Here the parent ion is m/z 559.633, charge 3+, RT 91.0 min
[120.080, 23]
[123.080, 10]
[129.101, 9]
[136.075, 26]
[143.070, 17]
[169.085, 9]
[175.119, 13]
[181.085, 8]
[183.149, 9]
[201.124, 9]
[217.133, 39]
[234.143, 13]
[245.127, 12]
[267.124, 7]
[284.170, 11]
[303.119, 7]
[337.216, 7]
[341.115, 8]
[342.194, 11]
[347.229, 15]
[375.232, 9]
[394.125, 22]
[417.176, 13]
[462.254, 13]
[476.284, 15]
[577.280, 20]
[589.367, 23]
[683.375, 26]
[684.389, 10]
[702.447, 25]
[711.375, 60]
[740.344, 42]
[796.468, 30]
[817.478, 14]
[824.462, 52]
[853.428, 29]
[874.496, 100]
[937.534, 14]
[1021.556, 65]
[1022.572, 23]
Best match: DTGRPALIIYDDLSK (almost certain, 99%)
Mods: none; Share of listed intensity explained: 43%; Backbone bonds with an ion: 7 of 14; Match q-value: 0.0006; Neutral mass: 1675.877 Da; Order not shown by the fragments: D1-L7, S14-K15
Fragment annotation: 234.143 = y(2); 347.229 = y(3); 462.254 = y(4); 577.280 = y(5); 740.344 = y(6); 853.428 = y(7); 711.375 = b(7); 824.462 = b(8); 937.534 = b(9); 129.101 = y(1)-H2O; 683.375 = a(7); 796.468 = a(8); 394.125 = int. YDD; 136.075 = immonium Y

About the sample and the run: Seawater sequentially filtered (10, 3, 0.2 µm); 0.2 µm filter proteins extracted, TCA precipitated, SDS-PAGE separated into 20 gel slices, in-gel trypsin digestion; label-free LC-MS/MS on Q Exactive. Conditions of this sample: organism: bacterioplankton community (unclassified bacteria); material: seawater, 0.2-3 µm filter fraction (free-living bacteria); setting: coastal North Sea, 1 m depth, spring phytoplankton bloom; time: sampling day 7; time of day: 9 pm (late); fraction: gel slice 20. The peptides result from digestion with trypsin. Acquisition details: instrument Q Exactive, fragmentation HCD.